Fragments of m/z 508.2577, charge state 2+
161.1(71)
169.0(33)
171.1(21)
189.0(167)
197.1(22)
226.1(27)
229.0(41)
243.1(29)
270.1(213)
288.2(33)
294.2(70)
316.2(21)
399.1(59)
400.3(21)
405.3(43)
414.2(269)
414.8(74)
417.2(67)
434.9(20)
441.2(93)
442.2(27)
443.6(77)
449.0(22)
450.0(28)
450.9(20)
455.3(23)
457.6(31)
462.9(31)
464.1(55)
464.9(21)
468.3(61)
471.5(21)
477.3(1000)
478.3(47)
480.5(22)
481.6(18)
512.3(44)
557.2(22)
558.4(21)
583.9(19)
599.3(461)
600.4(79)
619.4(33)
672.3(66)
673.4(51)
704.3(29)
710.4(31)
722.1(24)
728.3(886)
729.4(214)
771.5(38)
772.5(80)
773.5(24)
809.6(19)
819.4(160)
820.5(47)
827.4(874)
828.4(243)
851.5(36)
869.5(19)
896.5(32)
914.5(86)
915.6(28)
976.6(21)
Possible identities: {"TSVESAFFK": "confident, 99%"}
Modifications: none
Theoretical neutral mass: 1014.5022 Da
Share of listed intensity explained: 61%
Bonds covered: 8 of 8
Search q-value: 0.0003
Source protein: Uncharacterized protein (mhp496, Q600F9)
Residues: 114-122
Species: Mesomycoplasma hyopneumoniae
Measured neutral mass: 1014.501 Da
Peak identities: a2 (161.1), b2-H2O (171.1), b2 (189.0), b3-H2O (270.1), b3 (288.2), y2 (294.2), y7++ (414.2), b4 (417.2), y3 (441.2), y3 isotope (442.2), y4 (512.3), b6-H2O (557.2), y5 (599.3), y5 isotope (600.4), b7-H2O (704.3), y6 (728.3), y6 isotope (729.4), y7 (827.4), y7 isotope (828.4), b8 (869.5), y8-H2O (896.5), y8 (914.5), y8 isotope (915.6)

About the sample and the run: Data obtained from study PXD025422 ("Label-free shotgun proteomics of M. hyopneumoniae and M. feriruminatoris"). The study covers Mesomycoplasma hyopneumoniae 232 and Mycoplasma feriruminatoris. Sample conditions: strain: 232; material: cells; medium: Hayflick medium without glucose with 0.5% sodium pyruvate; time: 48 h growth. The digest was prepared with trypsin. Acquisition: CID on LTQ Orbitrap Velos. Fragment masses are of low resolution, good to about 0.5 m/z.